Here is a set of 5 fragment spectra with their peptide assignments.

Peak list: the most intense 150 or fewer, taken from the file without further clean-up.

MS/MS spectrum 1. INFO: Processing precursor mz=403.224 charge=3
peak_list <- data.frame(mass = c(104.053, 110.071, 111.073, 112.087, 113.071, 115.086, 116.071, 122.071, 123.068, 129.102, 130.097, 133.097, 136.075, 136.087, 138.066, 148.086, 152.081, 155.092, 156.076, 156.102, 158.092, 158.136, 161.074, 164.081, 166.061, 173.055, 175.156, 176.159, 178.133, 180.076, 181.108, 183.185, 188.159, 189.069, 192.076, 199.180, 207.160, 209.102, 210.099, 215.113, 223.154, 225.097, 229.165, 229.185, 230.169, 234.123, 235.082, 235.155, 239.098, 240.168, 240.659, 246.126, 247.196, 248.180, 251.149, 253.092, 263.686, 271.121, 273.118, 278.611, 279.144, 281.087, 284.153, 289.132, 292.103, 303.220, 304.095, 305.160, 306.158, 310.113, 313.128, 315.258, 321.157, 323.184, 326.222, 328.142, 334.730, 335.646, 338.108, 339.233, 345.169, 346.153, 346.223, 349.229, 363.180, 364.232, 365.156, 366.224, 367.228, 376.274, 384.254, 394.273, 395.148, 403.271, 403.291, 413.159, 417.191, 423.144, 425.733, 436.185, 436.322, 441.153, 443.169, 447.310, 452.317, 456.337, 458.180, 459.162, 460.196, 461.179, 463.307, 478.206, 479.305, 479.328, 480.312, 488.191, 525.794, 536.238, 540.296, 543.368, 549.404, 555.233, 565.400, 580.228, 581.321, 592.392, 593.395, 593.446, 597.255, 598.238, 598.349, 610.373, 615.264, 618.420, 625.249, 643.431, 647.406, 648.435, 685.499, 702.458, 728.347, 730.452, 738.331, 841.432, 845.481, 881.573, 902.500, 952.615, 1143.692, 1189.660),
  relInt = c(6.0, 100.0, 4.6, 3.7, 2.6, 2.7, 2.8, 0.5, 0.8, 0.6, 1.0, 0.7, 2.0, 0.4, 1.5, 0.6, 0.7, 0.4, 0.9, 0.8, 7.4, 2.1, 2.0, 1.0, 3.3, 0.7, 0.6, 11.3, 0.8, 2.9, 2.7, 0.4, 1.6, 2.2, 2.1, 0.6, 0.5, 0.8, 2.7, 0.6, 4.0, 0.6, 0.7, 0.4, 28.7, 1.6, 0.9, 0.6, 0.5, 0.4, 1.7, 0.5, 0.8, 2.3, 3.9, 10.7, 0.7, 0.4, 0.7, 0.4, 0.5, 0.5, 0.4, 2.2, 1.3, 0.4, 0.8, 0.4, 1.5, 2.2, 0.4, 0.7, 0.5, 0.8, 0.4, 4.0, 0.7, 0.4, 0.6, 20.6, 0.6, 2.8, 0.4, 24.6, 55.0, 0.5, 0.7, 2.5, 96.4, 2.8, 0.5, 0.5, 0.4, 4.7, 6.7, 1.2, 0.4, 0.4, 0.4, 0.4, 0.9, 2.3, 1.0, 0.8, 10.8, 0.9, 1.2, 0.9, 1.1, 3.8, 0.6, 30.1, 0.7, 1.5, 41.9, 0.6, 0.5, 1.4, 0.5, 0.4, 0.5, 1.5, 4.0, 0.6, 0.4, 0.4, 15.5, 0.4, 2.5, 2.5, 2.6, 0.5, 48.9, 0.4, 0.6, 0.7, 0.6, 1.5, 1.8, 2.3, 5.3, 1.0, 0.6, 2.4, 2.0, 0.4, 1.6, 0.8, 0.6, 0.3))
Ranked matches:
1. (tmt)-HILHDGMR, 99%
Fragment annotation: 306.158: y2+; 363.180: y3+; 478.206: y4+; 615.264: y5+; 728.347: y6+; 841.432: y7+; 367.228: b1+; 480.312: b2+; 240.659: b2++; 593.395: b3+; 730.452: b4+; 845.481: b5+; 902.500: b6+; 158.092: y1-NH3+; 289.132: y2-NH3+; 345.169: y3-H2O+; 346.153: y3-NH3+; 460.196: y4-H2O+; 461.179: y4-NH3+; 597.255: y5-H2O+; 598.238: y5-NH3+; 339.233: a1+; 452.317: a2+; 565.400: a3+; 702.458: a4+; 161.074: internal GM-CO; 173.055: internal DG; 189.069: internal GM; 223.154: internal LH-CO; 225.097: internal HD-CO; 251.149: internal LH; 253.092: internal HD; 304.095: internal DGM; 310.113: internal HDG; 364.232: internal ILH; 441.153: internal HDGM; 104.053: Imm-M; 110.071: Imm-H; 112.087: Imm-R-NH3; 230.169: tag ion; 111.073: Imm-H iso1

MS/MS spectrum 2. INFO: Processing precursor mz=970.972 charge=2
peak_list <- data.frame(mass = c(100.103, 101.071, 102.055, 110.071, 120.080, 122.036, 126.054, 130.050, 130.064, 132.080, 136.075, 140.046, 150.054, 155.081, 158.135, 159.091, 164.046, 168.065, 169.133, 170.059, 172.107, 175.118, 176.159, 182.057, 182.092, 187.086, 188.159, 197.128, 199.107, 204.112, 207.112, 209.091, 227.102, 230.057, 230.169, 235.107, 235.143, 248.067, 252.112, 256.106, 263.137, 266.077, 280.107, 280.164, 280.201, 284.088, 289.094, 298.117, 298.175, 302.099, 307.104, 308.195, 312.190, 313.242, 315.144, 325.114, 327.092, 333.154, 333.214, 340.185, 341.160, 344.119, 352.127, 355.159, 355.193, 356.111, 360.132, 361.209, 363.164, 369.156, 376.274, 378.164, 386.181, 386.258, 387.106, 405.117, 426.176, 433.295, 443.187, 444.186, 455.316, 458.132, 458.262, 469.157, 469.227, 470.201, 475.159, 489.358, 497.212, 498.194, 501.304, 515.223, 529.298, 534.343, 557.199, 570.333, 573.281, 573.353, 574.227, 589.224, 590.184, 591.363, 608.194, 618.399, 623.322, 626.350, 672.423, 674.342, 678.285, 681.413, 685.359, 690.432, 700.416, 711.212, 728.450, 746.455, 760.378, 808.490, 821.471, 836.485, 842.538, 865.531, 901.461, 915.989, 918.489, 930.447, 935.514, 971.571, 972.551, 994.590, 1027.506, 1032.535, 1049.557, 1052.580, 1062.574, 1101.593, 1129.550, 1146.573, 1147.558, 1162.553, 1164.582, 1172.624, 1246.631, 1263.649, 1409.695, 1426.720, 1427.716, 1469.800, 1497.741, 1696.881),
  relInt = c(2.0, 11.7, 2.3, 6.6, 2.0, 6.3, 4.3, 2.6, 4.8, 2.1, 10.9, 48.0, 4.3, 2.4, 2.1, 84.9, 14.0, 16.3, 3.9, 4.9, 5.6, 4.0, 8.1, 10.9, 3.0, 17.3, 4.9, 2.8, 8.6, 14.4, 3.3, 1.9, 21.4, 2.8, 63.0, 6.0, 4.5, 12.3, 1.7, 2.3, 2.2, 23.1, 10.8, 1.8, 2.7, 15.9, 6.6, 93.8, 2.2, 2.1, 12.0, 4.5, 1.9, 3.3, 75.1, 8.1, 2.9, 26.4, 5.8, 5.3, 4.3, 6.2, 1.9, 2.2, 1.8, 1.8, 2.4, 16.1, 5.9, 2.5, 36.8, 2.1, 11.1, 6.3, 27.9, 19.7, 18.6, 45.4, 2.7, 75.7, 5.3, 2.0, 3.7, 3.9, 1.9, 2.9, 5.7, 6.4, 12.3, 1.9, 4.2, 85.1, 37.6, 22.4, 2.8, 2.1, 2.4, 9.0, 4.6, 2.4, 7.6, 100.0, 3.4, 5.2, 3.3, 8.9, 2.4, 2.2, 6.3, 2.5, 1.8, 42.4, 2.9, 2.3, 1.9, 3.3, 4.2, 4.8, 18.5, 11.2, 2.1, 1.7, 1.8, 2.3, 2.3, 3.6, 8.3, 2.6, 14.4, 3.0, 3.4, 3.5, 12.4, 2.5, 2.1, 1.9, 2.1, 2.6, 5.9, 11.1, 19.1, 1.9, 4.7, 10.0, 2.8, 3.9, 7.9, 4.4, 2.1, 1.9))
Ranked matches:
1. (ac)-SWQAYVDNNMVGTGK(tmt), 99%
Fragment annotation: 376.274: y1+; 433.295: y2+; 534.343: y3+; 591.363: y4+; 690.432: y5+; 821.471: y6+; 935.514: y7+; 1049.557: y8+; 1164.582: y9+; 1263.649: y10+; 1426.720: y11+; 1497.741: y12+; 444.186: b3+; 515.223: b4+; 678.285: b5+; 573.353: y4-H2O+; 672.423: y5-H2O+; 918.489: y7-NH3+; 1032.535: y8-NH3+; 1146.573: y9-H2O+; 1147.558: y9-NH3+; 1246.631: y10-NH3+; 623.322: y10-H2O++; 1409.695: y11-NH3+; 298.117: b2-H2O+; 426.176: b3-H2O+; 497.212: b4-H2O+; 498.194: b4-NH3+; 102.055: a1+; 207.112: internal AY-CO; 235.107: internal AY; 235.143: internal YV-CO; 263.137: internal YV; 315.144: internal WQ; 344.119: internal DNN; 360.132: internal NNM; 363.164: internal QAY; 378.164: internal YVD; 386.181: internal WQA; 443.187: internal VDNN; 475.159: internal DNNM; 101.071: Imm-Q; 136.075: Imm-Y; 159.091: Imm-W; 230.169: tag ion

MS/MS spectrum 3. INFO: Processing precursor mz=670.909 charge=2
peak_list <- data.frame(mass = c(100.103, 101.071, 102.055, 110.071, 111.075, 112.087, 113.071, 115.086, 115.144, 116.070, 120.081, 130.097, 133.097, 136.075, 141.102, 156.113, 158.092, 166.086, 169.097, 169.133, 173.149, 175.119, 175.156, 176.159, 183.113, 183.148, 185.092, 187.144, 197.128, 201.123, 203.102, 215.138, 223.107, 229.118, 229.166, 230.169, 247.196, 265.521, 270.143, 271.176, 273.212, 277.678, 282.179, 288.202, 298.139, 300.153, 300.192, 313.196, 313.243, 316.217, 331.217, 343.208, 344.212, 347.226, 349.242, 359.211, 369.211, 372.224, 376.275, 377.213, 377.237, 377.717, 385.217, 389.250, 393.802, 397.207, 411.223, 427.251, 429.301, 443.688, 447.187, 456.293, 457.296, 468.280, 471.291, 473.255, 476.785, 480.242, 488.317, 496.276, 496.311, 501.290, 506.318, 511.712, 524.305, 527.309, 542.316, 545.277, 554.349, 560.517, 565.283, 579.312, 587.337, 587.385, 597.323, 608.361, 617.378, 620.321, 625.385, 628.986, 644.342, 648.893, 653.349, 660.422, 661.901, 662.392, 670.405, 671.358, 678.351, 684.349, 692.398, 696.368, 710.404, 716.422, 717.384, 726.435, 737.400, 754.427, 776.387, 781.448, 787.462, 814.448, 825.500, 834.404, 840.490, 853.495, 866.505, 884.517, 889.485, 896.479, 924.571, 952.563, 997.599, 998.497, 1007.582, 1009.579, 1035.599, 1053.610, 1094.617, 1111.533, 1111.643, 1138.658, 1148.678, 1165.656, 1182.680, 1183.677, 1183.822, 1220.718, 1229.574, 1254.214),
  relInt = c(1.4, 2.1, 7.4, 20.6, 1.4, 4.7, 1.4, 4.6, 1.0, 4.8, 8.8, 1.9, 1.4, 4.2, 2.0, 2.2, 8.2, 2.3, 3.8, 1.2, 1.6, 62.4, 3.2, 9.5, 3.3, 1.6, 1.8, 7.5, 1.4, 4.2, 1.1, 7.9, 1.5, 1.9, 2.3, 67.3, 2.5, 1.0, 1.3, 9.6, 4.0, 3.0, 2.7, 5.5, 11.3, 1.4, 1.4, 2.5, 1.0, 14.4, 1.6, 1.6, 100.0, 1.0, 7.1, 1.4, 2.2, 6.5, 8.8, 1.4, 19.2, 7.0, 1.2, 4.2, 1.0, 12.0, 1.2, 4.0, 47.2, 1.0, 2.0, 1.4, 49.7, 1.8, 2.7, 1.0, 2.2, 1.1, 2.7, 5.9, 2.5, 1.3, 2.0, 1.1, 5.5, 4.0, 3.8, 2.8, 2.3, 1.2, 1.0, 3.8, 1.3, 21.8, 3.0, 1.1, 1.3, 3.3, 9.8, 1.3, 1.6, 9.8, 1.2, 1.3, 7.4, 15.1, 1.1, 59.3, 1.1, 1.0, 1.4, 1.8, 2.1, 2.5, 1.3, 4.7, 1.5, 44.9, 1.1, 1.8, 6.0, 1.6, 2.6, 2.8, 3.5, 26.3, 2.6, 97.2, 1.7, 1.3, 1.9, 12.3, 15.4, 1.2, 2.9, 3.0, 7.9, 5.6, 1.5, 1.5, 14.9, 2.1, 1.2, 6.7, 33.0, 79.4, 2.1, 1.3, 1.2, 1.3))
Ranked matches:
1. (tmt)-NIPAEVVTLR, 99%
Fragment annotation: 175.119: y1+; 288.202: y2+; 389.250: y3+; 488.317: y4+; 587.385: y5+; 716.422: y6+; 787.462: y7+; 884.517: y8+; 997.599: y9+; 344.212: b1+; 457.296: b2+; 554.349: b3+; 625.385: b4+; 754.427: b5+; 853.495: b6+; 952.563: b7+; 1053.610: b8+; 158.092: y1-NH3+; 271.176: y2-NH3+; 372.224: y3-NH3+; 471.291: y4-NH3+; 866.505: y8-H2O+; 608.361: b4-NH3+; 737.400: b5-NH3+; 1035.599: b8-H2O+; 1148.678: b9-H2O+; 316.217: a1+; 429.301: a2+; 726.435: a5+; 825.500: a6+; 924.571: a7+; 661.901: parent-H2O++; 662.392: parent-NH3++; 141.102: internal PA-CO; 169.097: internal PA; 183.113: internal VT-H2O; 187.144: internal TL-CO; 197.128: internal TL-H2O; 201.123: internal VT; 215.138: internal TL; 229.118: internal EV; 282.179: internal IPA; 298.139: internal PAE; 300.153: internal AEV; 300.192: internal VVT; 397.207: internal PAEV; 411.223: internal IPAE; 496.276: internal PAEVV; 597.323: internal PAEVVT; 102.055: Imm-E; 112.087: Imm-R-NH3; 230.169: tag ion

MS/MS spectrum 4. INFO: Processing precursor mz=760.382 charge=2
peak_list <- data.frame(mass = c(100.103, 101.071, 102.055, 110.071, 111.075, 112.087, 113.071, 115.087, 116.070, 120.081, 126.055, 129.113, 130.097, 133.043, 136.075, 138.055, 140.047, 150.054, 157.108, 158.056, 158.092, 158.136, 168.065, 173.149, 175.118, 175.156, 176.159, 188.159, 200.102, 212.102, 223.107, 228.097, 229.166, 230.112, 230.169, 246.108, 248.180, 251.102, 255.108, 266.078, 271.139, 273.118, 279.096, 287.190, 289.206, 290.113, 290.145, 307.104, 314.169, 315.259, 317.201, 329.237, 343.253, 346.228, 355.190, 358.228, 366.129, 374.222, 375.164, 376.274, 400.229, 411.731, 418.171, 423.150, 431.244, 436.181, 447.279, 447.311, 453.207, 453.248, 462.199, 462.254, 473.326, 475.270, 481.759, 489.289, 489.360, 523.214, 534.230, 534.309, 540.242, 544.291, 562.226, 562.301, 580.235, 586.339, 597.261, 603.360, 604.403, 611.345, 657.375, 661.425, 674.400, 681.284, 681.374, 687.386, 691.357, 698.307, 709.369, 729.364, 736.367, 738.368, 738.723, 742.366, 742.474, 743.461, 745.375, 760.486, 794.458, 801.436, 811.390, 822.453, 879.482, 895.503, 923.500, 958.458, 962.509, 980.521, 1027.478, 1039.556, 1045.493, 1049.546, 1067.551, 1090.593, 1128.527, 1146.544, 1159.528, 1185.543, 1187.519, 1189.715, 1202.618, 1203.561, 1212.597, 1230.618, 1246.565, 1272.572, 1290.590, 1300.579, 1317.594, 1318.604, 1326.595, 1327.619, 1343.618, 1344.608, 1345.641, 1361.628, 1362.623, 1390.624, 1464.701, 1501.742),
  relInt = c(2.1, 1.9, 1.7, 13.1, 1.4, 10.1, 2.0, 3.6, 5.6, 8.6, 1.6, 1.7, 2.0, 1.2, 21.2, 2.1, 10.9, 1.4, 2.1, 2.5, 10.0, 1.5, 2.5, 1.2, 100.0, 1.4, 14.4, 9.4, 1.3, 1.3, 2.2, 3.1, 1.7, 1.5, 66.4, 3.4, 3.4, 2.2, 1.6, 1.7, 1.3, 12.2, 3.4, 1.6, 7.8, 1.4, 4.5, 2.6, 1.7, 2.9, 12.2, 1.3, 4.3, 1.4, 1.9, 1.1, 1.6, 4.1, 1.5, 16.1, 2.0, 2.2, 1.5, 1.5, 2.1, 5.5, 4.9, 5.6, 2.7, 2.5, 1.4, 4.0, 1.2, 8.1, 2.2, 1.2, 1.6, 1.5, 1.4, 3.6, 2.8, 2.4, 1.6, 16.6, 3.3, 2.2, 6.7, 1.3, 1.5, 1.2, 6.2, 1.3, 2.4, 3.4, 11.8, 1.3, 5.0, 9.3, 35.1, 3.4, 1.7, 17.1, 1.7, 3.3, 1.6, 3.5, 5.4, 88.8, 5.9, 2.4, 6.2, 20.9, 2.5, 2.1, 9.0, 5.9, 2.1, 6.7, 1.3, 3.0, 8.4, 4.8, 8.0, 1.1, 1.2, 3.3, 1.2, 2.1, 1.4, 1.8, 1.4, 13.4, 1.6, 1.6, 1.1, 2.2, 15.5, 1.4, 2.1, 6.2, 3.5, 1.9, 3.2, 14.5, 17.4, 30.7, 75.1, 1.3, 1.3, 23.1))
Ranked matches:
1. (tmt)-SGTSFITGSYDR, 99%
Fragment annotation: 175.118: y1+; 290.145: y2+; 453.207: y3+; 540.242: y4+; 597.261: y5+; 698.307: y6+; 811.390: y7+; 958.458: y8+; 1045.493: y9+; 1146.544: y10+; 1203.561: y11+; 317.201: b1+; 374.222: b2+; 475.270: b3+; 562.301: b4+; 709.369: b5+; 822.453: b6+; 923.500: b7+; 980.521: b8+; 1067.551: b9+; 1230.618: b10+; 1345.641: b11+; 157.108: y1-H2O+; 158.092: y1-NH3+; 273.118: y2-NH3+; 436.181: y3-NH3+; 523.214: y4-NH3+; 580.235: y5-NH3+; 681.284: y6-NH3+; 1027.478: y9-H2O+; 1128.527: y10-H2O+; 1185.543: y11-H2O+; 544.291: b4-H2O+; 691.357: b5-H2O+; 962.509: b8-H2O+; 1049.546: b9-H2O+; 1212.597: b10-H2O+; 289.206: a1+; 346.228: a2+; 447.279: a3+; 534.309: a4+; 681.374: a5+; 794.458: a6+; 895.503: a7+; 1039.556: a9+; 1202.618: a10+; 223.107: internal SY-CO; 228.097: internal GTS-H2O; 246.108: internal GTS; 251.102: internal SY; 279.096: internal YD; 366.129: internal SYD; 423.150: internal GSYD; 112.087: Imm-R-NH3; 120.081: Imm-F; 129.113: Imm-R; 136.075: Imm-Y; 230.169: tag ion

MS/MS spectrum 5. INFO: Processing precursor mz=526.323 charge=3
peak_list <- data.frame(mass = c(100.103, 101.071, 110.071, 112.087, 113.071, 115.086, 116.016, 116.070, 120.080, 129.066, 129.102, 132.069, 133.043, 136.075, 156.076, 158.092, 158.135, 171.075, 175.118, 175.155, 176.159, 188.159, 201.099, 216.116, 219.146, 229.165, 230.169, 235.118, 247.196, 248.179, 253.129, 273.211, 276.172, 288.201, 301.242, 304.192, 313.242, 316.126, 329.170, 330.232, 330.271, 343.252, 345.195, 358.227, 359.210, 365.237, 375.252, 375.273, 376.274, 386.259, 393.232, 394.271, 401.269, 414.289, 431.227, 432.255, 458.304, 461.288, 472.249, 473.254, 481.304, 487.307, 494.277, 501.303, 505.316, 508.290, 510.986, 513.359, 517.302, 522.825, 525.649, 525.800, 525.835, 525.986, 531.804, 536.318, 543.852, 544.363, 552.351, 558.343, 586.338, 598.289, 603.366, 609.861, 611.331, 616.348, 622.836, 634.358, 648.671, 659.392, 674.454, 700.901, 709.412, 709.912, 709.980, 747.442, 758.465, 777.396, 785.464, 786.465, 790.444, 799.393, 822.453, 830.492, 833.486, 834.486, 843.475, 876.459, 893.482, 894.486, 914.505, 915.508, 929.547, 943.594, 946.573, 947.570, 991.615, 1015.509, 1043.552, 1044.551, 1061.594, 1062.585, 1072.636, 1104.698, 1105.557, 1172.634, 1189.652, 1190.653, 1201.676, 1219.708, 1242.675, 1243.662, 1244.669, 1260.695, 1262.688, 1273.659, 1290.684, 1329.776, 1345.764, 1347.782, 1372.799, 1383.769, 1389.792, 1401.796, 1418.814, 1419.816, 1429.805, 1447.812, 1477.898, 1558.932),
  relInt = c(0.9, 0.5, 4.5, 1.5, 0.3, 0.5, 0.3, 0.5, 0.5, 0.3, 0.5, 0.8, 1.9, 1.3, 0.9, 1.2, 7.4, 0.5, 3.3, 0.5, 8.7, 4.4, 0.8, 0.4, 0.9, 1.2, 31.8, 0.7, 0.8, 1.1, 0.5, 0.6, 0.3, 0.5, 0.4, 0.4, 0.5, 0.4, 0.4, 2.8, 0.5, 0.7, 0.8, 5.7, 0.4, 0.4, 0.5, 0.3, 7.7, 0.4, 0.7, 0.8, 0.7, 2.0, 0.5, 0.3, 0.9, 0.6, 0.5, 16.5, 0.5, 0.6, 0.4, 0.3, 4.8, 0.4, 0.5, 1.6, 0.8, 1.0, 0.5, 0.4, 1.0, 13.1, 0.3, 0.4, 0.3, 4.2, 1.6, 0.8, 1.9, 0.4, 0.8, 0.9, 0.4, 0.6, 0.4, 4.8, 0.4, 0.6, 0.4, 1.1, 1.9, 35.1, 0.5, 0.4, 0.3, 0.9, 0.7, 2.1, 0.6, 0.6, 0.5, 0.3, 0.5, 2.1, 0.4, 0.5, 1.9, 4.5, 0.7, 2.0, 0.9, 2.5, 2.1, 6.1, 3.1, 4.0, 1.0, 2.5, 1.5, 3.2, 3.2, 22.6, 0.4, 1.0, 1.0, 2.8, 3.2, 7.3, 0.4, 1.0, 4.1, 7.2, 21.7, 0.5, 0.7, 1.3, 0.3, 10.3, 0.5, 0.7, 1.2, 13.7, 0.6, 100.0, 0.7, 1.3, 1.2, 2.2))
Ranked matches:
1. (tmt)-QDLK(tmt)EEK(tmt), 99%
Fragment annotation: 376.274: y1+; 505.316: y2+; 634.358: y3+; 991.615: y4+; 1104.698: y5+; 358.227: b1+; 473.254: b2+; 586.338: b3+; 943.594: b4+; 1072.636: b5+; 1201.676: b6+; 487.307: y2-H2O+; 616.348: y3-H2O+; 543.852: y5-H2O++; 330.232: a1+; 558.343: a3+; 101.071: Imm-Q; 230.169: tag ion

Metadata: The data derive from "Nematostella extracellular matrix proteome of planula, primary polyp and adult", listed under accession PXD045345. The analysed material came from Nematostella vectensis. enzyme=trypsin. The peptides were measured on Q Exactive.